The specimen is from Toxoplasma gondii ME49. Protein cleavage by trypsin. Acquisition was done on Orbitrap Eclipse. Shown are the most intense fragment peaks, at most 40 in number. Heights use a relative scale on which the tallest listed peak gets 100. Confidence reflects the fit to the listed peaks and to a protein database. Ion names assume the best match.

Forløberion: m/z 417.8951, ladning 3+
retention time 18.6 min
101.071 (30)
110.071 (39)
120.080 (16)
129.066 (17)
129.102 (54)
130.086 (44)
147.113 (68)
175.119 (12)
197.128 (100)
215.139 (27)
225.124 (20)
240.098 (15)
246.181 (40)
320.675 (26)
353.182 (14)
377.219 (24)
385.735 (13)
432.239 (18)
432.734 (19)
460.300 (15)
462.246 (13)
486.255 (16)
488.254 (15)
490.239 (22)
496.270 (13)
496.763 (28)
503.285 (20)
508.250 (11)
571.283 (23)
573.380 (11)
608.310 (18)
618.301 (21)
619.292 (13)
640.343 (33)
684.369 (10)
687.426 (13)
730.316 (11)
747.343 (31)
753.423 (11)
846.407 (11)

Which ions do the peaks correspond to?
- 147.11: y1
- 129.10: y1-H2O
- 130.09: y1-NH3
- 246.18: y2
- 110.07: immonium H
- 640.34: y5
- 101.07: immonium Q
- 496.76: y8-NH3++
- 215.14: a2
- 320.68: y5++
- 377.22: y6++
- 225.12: b2-H2O
- 503.29: y4
- 432.73: y7-NH3++
- 432.24: y7-H2O++
- 486.26: y4-NH3
- 353.18: b3-H2O
- 496.27: y8-H2O++
- 753.42: y6
- 508.25: internal LHQE

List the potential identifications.
ELQQLHQEVK (confidence 99%)